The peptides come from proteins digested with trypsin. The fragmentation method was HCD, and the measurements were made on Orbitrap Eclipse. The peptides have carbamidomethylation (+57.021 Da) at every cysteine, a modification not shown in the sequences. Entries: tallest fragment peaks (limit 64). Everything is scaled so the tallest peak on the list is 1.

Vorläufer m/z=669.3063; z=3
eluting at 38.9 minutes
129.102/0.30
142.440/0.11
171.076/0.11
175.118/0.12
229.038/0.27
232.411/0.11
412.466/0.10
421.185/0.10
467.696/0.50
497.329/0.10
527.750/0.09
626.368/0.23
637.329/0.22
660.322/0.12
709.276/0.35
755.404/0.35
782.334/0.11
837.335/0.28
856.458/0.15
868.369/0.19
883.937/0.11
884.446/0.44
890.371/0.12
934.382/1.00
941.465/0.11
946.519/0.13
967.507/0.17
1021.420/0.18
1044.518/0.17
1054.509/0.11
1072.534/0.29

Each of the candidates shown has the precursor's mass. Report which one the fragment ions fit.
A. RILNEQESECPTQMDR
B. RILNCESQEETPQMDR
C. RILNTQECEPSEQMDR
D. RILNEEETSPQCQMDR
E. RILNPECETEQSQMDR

D, sequence RILNEEETSPQCQMDR. Matches (b and y ions) = 4 for A, 3 for B, 3 for C, 12 for D and 3 for E.

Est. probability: 0.99
Peak identities: y1 = 175.118; y3 = 421.185; y7++ = 467.696; b4 = 497.329; b5 = 626.368; y5 = 709.276; b6 = 755.404; y6 = 837.335; a7 = 856.458; b7 = 884.446; y7 = 934.382; y8 = 1021.420; b9-H2O = 1054.509; b9 = 1072.534